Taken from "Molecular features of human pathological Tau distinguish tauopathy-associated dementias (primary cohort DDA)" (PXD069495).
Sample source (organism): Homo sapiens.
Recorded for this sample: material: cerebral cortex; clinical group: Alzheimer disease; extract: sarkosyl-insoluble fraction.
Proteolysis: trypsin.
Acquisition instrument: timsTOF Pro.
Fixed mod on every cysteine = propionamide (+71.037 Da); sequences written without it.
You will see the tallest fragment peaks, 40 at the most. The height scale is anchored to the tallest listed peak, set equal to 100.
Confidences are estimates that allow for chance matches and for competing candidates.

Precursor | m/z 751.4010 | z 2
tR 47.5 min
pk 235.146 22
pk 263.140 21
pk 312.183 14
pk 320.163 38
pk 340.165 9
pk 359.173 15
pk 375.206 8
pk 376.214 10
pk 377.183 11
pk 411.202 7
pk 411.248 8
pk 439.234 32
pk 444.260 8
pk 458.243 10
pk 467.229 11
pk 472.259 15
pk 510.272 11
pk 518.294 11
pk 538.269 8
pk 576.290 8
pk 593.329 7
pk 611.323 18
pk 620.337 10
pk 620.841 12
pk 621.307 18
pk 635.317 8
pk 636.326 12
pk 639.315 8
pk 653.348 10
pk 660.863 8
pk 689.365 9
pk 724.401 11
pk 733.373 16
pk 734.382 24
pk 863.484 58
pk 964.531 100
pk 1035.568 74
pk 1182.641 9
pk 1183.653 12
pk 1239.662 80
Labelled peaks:
y8 964.531
y11 1239.662
y9 1035.568
y7 863.484
b3 320.163
a4 439.234
b7-H2O 734.382
a2 235.146
b2 263.140
b6-H2O 621.307
y11-H2O++ 611.323
y6-NH3 733.373
y2 312.183
y10 isotope 1183.653
y5-NH3 636.326
y11++ isotope 620.841
y9++ 518.294
b4 467.229
int GFAT 377.183
a5 510.272
y5 653.348
y11++ 620.337
y10 1182.641
int PNQ 340.165
int VGFA 375.206
int PNQVH 576.290
b5 538.269
y12-H2O++ 660.863
b6 639.315
y3 411.248
Proposed sequence: YVGFATLPNQVHR [0.99]
Mods: none
Chemical formula: C69H104N20O18
Monoisotopic mass: 1500.7837 Da
Neutral mass: 1500.787 Da
Specificity: one end was not made by the enzyme
Stretches of unproven order: Y1-V2, L7-P8, N9-Q10, H12-R13